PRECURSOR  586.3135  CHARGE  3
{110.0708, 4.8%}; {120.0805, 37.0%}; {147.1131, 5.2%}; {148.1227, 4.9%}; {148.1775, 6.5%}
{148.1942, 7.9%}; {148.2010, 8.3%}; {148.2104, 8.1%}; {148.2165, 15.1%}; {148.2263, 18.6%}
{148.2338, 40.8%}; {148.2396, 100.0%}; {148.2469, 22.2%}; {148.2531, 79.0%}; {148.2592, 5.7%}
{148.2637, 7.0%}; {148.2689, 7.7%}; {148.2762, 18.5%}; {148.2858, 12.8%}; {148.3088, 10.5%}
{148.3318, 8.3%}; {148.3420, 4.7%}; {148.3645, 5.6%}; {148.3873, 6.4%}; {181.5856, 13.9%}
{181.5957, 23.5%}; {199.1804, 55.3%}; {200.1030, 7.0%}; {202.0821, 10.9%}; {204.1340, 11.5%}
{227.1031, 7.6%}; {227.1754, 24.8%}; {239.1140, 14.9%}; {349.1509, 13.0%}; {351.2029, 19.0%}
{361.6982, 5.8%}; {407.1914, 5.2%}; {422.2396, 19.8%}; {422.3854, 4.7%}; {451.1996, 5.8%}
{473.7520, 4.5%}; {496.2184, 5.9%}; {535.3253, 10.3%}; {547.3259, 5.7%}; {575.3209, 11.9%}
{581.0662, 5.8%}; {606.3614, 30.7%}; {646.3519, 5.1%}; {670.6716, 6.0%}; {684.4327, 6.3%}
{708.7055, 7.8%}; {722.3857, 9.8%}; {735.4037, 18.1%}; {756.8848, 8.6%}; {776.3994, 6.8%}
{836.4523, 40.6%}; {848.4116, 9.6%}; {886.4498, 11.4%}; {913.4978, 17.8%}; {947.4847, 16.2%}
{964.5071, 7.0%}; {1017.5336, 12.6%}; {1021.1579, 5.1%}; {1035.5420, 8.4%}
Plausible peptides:
1) LLSNFFAQTEALAFGK	0.99
PTMs: none
Chemical formula: C83H125N19O23
Calculated monoisotopic mass: 1755.9196 Da
Share of listed intensity explained: 40%
Residues the ladder does not order: S3-F5
Ion assignments:
120.0805	Imm-F
147.1131	y1
199.1804	a2
204.1340	y2
227.1754	b2
349.1509	int. SNF
351.2029	y3
422.2396	y4
473.7520	y9-H2O 2+
496.2184	int. SNFF
535.3253	y5
547.3259	a5
575.3209	b5
606.3614	y6
722.3857	b6
735.4037	y7
756.8848	y14-H2O 2+
776.3994	b7-NH3
836.4523	y8
947.4847	y9-NH3
964.5071	y9
1017.5336	y10-H2O
1035.5420	y10

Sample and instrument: The digesting enzyme was trypsin. The data come from Orbitrap Eclipse.